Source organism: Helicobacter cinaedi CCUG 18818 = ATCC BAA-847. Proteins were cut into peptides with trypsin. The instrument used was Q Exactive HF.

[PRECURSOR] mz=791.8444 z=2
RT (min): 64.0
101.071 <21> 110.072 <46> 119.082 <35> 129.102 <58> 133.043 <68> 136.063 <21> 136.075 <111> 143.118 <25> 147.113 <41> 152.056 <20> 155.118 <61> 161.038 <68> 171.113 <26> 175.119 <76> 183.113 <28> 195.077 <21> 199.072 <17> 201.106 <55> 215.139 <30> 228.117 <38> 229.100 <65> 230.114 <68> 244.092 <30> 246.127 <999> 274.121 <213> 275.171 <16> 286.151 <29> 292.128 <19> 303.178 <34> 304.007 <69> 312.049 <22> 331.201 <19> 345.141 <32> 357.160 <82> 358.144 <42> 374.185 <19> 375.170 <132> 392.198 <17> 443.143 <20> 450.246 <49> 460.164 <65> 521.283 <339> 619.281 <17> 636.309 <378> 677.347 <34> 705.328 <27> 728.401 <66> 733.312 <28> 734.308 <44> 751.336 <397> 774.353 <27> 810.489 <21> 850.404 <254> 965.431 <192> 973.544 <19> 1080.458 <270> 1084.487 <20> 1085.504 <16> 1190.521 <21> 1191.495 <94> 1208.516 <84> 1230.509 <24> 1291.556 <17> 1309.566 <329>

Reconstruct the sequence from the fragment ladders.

Precursor at m/z 791.8444 and 2+, hence neutral mass 1581.674 Da.

y series | from C-terminus | start H2O + H+ (19.018):
y1 175.119: +156.101 = R
y2 303.178: +128.059 = Q
y3 450.246: +147.068 = F
y4 521.283: +71.037 = A
y5 636.309: +115.026 = D
y6 751.336: +115.027 = tentatively D
y7 850.404: +99.068 = V
y8 965.431: +115.027 = D
y9 1080.458: +115.027 = D
y10 1208.516: +128.058 = Q
y11 1309.566: +101.050 = T
How far from the last y ion to MH+? 273.12 = possibly C(+57.02) + L/I, or S + W

b series, read from the N-terminus, starting from a proton (1.007):
b2 274.121: +273.114 = possibly C(+57.02) + L/I, or S + W
b3 375.170: +101.049 = T

What the steps support is <gap 273.114>TQDDV<gap 115.027>DAFQR; they leave the rest open.

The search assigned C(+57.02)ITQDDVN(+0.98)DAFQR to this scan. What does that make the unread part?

273.114: C(+57.02)I, 273.115 by calculation
115.027: N(+0.98), 115.027 by calculation
Calculated mass 1581.673 Da; observed 1581.674 Da.

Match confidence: secure
Peak labels:
mz,ion
246.127,a2
751.336,y6
636.309,y5
521.283,y4
1309.566,y11
1080.458,y9
850.404,y7
274.121,b2
965.431,y8
375.170,b3
1191.495,y10-NH3
1208.516,y10
357.160,b3-H2O
175.119,y1
133.043,a1
230.114,int. TQ
460.164,int. TQDD
450.246,y3
734.308,y6-NH3
303.178,y2
345.141,int. TQD
215.139,int. IT
244.092,int. QD
286.151,y2-NH3
101.071,imm Q
1291.556,y11-H2O
619.281,y5-NH3